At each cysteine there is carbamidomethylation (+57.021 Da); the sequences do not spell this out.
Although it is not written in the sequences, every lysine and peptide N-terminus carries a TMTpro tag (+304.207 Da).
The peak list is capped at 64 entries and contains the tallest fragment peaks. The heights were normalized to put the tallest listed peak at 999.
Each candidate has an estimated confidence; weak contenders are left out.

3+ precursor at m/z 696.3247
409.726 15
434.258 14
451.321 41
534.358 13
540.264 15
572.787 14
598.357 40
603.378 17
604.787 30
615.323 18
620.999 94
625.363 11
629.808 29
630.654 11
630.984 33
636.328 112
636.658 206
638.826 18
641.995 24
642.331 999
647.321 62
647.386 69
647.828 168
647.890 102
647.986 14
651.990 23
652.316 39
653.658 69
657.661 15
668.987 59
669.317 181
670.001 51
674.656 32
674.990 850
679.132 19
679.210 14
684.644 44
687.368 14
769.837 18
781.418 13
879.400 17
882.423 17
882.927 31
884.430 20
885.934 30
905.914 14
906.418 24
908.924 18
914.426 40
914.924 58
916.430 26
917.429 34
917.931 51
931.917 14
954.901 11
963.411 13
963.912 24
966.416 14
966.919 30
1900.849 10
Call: ERNNNM[+15.9949]ENS[+79.9663]M[+15.9949]K - 90%
PTMs: oxidation on M6, phosphorylation on S9 and oxidation on M10
Precursor error: +2.5 ppm
Explained intensity: 26%
Bonds covered: 6 of 10
Protein: RNA-binding protein, putative (PF3D7_0927600, Q8I2N3)
Fragment matches: 674.990 precursor-CH4SO+++; 451.321 y(1); 598.357 y(2); 604.787 b(7)++; 769.837 b(10)-H3PO4++; 879.400 y(4); 409.726 b(4)++; 540.264 b(6)++; 687.368 b(3)-NH3; 434.258 b(1); 781.418 y(4)-H3PO4; 534.358 y(2)-CH4SO

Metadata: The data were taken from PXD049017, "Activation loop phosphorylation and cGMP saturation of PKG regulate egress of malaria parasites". Sample species: Plasmodium falciparum 3D7. Sample details: strain: 3D7; material: schizonts; treatment: compound 2 for 2 h then washout for 15 min; extract: phosphopeptides (SMOAC TiO2 and Fe-NTA), high pH reversed-phase fraction; tmt mix: PKG-GFP control, pkg T695A and pkg T695E lines (rapamycin treated), 3 biological x 2 technical replicates; fraction: 4. Digestion protease: trypsin. Setup: Orbitrap Eclipse, CID.